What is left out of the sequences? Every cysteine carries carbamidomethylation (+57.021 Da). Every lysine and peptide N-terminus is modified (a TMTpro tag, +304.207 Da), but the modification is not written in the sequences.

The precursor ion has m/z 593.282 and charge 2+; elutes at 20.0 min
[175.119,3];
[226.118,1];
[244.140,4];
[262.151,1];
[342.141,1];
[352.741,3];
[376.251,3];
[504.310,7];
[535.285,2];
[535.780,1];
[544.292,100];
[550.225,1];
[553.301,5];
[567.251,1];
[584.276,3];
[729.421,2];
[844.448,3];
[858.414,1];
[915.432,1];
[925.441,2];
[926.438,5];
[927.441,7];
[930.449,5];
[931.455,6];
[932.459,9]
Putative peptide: AQPQDS[Phospho]R (99%)
Elemental formula: C39[13C]7H78N13[15N]2O19P; Matched intensity: 70%; Cleavages seen: 5 of 6; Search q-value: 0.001; Species: Homo sapiens; Precursor neutral mass: 1184.549 Da; Order taken from the database: P3-Q4
Identified fragments: 175.119 (y1) | 226.118 (int. QP) | 244.140 (y2-H3PO4) | 376.251 (b1) | 504.310 (b2) | 544.292 (precursor-H3PO4 2+) | 584.276 (precursor-H2O 2+) | 729.421 (b4) | 844.448 (b5)

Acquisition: The biological material was derived from Homo sapiens. Recorded for this sample: run type: fraction series; extract: Fe-NTA phosphopeptide enrichment; fraction: 19. The proteins had been digested by trypsin. Spectra were acquired by HCD fragmentation; the instrument was Orbitrap Ascend.